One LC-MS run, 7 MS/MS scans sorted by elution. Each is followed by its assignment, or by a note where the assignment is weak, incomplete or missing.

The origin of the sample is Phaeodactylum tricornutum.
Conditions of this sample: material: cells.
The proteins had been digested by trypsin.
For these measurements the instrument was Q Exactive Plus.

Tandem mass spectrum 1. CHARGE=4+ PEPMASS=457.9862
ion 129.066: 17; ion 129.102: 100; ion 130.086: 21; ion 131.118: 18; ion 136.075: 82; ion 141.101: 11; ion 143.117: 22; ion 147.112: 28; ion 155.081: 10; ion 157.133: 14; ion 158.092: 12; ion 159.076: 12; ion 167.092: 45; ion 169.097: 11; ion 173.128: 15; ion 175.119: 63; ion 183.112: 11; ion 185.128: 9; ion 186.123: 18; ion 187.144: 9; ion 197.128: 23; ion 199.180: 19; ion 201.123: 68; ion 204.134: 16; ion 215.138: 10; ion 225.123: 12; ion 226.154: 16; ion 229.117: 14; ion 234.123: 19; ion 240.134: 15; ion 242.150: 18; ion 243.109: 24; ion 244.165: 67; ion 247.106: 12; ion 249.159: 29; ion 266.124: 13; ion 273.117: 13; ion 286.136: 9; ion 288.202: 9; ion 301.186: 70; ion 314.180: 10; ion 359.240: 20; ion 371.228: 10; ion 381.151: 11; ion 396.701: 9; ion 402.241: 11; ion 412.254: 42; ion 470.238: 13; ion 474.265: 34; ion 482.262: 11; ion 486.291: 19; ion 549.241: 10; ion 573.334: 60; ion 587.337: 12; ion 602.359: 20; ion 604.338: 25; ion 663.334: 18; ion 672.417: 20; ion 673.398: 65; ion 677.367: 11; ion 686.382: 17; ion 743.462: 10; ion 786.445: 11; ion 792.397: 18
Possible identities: {"LKEYEINFDAH[Carbamidomethyl]PAPK": "medium"}
Fragment annotation: 147.112 y1 +K, 244.165 y2 +P, 412.254 y4 +PA, 677.367 y6 +AH[Carbamidomethyl], 792.397 y7 +D, 396.701 y7++, 470.238 y8++ +F, 371.228 b3 +LKE, 663.334 b5 +YE, 129.102 y1-H2O, 130.086 y1-NH3, 226.154 y2-H2O, 381.151 int(DAH[Carbamidomethyl]), 136.075 Y immonium

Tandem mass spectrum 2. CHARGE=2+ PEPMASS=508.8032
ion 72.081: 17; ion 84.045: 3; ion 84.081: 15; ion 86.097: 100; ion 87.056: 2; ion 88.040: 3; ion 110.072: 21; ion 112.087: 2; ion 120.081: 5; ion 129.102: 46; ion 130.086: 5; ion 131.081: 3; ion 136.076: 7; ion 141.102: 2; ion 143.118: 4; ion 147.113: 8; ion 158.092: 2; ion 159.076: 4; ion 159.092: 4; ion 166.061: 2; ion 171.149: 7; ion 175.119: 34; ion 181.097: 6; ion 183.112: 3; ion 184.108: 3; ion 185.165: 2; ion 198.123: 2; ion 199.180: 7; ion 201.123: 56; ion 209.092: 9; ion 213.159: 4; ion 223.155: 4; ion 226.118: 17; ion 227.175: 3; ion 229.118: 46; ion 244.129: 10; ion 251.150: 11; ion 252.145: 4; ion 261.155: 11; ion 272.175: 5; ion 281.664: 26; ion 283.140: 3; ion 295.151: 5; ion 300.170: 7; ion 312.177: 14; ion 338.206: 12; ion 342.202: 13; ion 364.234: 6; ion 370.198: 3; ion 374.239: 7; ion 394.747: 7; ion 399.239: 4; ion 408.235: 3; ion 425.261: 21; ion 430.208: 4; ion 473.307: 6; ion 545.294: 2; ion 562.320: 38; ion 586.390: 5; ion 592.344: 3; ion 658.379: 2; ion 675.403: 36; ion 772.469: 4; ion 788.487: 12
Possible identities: {"DLILHLHR": "high"}
Modified residues: none
Formula: C46H77N15O11
Mass error: -0.8 ppm
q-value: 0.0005
Species: Phaeodactylum tricornutum
Specificity: one end was not made by the enzyme
Residues the ladder does not order: D1-L2
Fragment annotation: 175.119 y1 +R, 312.177 y2 +H, 425.261 y3 +L, 562.320 y4 +H, 281.664 y4++, 675.403 y5 +L, 338.206 y5++, 788.487 y6 +I, 394.747 y6++, 229.118 b2 +DL, 342.202 b3 +I, 592.344 b5 +LH, 158.092 y1-NH3, 295.151 y2-NH3, 408.235 y3-NH3, 545.294 y4-NH3, 658.379 y5-NH3, 88.040 a1, 201.123 a2, 199.180 int(LI-CO), 223.155 int(LH-CO), 227.175 int(LI), 251.150 int(LH), 364.234 int(ILH), 86.097 L/I immonium, 110.072 H immonium, 112.087 R-NH3 immonium

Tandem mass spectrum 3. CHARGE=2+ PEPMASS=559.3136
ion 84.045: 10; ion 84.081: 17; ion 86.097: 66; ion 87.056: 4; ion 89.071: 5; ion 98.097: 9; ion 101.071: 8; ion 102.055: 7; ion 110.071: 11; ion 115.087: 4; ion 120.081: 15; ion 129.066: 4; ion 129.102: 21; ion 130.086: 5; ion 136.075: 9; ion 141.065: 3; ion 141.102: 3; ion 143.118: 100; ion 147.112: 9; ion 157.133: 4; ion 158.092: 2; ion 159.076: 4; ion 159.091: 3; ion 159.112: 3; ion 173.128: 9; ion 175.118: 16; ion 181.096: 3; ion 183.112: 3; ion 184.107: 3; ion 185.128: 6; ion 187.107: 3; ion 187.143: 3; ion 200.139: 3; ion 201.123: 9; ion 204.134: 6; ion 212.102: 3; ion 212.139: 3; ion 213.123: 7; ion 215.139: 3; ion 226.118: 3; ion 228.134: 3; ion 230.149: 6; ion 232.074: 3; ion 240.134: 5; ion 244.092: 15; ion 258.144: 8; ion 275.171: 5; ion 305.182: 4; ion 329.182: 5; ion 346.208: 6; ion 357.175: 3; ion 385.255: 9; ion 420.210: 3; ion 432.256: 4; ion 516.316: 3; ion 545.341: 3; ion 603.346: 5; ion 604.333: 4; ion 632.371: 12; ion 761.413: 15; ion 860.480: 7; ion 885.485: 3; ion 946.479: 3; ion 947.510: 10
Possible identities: {"[Carbamidomethyl]-ISGSLSGLAAGK": "medium"}
Fragment annotation: 147.112 y1 +K, 204.134 y2 +G, 275.171 y3 +A, 346.208 y4 +A, 516.316 y6 +GL, 603.346 y7 +S, 860.480 y10 +GSL, 947.510 y11 +S, 258.144 b2 +[Carbamidomethyl]-IS, 129.102 y1-H2O, 130.086 y1-NH3, 187.107 y2-NH3, 329.182 y4-NH3, 240.134 b2-H2O, 143.118 a1, 230.149 a2, 101.071 int(AG-CO), 129.066 int(AG), 157.133 int(LA-CO), 173.128 int(SL-CO), 183.112 int(SL-H2O), 185.128 int(LA), 201.123 int(SL), 84.081 K-NH3 immonium, 86.097 L/I immonium

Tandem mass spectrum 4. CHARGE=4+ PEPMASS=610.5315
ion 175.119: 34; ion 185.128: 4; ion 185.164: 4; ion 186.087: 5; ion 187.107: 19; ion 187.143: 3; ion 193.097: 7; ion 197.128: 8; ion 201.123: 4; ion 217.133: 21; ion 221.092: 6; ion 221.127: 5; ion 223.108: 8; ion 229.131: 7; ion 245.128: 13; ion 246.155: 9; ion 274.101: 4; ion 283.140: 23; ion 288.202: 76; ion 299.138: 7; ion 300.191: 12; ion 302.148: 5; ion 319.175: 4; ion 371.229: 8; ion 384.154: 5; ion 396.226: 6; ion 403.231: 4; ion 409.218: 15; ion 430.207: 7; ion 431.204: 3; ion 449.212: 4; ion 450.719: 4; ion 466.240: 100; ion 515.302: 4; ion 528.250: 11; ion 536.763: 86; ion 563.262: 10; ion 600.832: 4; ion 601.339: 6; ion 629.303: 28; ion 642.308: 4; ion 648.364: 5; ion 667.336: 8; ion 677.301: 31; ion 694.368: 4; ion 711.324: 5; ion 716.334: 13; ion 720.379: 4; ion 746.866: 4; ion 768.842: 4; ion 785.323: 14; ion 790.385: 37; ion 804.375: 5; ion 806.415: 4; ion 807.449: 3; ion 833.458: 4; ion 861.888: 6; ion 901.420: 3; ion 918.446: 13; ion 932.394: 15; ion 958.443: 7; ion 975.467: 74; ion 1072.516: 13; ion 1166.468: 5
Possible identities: {"SVIAWHLTHSSSGEDDSYGYAR isolated at M+1": "high"}
Modified residues: none
Formula: C106H152N30O37
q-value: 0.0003
Species: Phaeodactylum tricornutum
Residues the ladder does not order: S1-V2, W5-H6, T8-E14
Fragment annotation: 175.119 y1 +R, 246.155 y2 +A, 409.218 y3 +Y, 466.240 y4 +G, 629.303 y5 +Y, 716.334 y6 +S, 187.107 b2 +SV, 300.191 b3 +I, 371.229 b4 +A, 694.368 b6 +WH, 807.449 b7 +L, 746.866 b14++, 804.375 b15++ +D, 861.888 b16++ +D, 677.301 b19+++ +SYG, 229.131 y2-NH3, 449.212 y4-NH3, 932.394 y17-H2O++, 274.101 int(SGE), 384.154 int(YGY)

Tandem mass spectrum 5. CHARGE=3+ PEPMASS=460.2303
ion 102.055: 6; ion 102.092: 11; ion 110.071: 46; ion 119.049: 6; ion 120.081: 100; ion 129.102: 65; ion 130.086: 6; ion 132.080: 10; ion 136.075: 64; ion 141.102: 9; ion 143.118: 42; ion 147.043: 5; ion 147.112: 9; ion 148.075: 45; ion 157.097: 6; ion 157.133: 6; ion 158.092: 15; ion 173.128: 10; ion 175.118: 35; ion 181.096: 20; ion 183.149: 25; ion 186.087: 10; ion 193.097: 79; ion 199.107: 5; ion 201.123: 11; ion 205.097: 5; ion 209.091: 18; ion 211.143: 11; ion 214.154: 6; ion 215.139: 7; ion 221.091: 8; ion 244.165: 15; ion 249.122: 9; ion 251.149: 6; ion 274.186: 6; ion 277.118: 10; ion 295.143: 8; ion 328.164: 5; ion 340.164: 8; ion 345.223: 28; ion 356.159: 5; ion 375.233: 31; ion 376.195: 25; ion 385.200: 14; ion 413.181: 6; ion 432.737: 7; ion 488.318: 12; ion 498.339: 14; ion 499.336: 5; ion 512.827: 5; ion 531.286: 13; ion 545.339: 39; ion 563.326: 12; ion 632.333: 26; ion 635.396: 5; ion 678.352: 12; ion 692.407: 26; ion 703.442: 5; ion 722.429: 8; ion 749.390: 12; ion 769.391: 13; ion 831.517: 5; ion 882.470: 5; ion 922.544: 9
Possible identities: {"[Carbamidomethyl]-YFEIHTADLGR": "medium", "YFE[Carbamidomethyl]IHTADLGR": "very low"}
Species: Phaeodactylum tricornutum
Fragment annotation (first sequence): 175.118 y1 +R, 345.223 y3 +LG, 531.286 y5 +AD, 632.333 y6 +T, 769.391 y7 +H, 385.200 y7++, 882.470 y8 +I, 221.091 b1 +[Carbamidomethyl]-Y, 158.092 y1-NH3, 376.195 y7-H2O++, 432.737 y8-H2O++, 193.097 a1, 340.164 a2, 249.122 int(FE-CO), 251.149 int(IH), 277.118 int(FE), 102.055 E immonium, 110.071 H immonium, 120.081 F immonium, 136.075 Y immonium

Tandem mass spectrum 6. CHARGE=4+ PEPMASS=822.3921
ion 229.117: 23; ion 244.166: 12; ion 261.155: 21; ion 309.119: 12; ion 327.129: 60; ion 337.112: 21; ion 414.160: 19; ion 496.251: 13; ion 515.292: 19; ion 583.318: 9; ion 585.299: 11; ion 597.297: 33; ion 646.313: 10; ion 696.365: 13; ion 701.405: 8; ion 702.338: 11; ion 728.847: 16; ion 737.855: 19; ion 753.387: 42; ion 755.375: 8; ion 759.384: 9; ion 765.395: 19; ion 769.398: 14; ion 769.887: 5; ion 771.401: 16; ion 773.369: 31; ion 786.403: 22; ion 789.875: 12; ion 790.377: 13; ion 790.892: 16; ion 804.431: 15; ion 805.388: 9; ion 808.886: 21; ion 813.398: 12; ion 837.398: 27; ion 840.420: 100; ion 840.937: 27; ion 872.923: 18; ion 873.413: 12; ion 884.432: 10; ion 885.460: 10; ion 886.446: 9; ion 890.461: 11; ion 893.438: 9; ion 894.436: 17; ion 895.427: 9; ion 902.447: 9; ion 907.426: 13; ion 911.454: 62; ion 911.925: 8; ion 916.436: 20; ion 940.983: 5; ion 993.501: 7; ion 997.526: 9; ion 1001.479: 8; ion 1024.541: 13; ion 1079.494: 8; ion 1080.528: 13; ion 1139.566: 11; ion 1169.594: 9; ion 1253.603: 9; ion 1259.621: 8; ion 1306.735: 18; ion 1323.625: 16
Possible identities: {"VEVDTARPM[Oxidation]FAM[Carbamidomethyl]SAAAGASPNDLASGVTASYR": "very low", "VEVD[Carbamidomethyl]TARPM[Oxidation]FAMSAAAGASPNDLASGVTASYR": "very low"}
Fragment annotation (first sequence): 496.251 y4, 597.297 y5 +T, 696.365 y6 +V, 753.387 y7 +G, 840.420 y8 +S, 911.454 y9 +A, 1024.541 y10 +L, 1139.566 y11 +D, 1253.603 y12 +N, 229.117 b2 +VE, 771.401 b7, 893.438 y9-H2O, 894.436 y9-NH3, 1169.594 b11-CH4SO, 327.129 int(PND), 414.160 int(SPND)

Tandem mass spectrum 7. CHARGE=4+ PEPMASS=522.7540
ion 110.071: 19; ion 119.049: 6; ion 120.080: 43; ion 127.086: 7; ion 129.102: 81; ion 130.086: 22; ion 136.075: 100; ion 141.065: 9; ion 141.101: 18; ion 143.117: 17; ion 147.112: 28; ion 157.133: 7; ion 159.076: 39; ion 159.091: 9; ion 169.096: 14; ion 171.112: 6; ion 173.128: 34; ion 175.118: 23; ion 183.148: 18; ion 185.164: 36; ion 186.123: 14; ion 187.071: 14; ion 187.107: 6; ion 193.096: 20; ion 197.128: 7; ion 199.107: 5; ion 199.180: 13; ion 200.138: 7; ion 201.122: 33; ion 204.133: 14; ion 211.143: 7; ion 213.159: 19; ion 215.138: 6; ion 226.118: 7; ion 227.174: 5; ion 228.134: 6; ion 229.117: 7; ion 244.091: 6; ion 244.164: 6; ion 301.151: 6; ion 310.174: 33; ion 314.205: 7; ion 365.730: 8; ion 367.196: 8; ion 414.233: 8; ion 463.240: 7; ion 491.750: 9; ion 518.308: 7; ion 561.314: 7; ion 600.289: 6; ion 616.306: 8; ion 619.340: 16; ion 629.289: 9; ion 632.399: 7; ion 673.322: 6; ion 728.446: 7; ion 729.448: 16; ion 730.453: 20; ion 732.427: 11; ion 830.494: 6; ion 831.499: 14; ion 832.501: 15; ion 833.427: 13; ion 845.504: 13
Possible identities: unidentified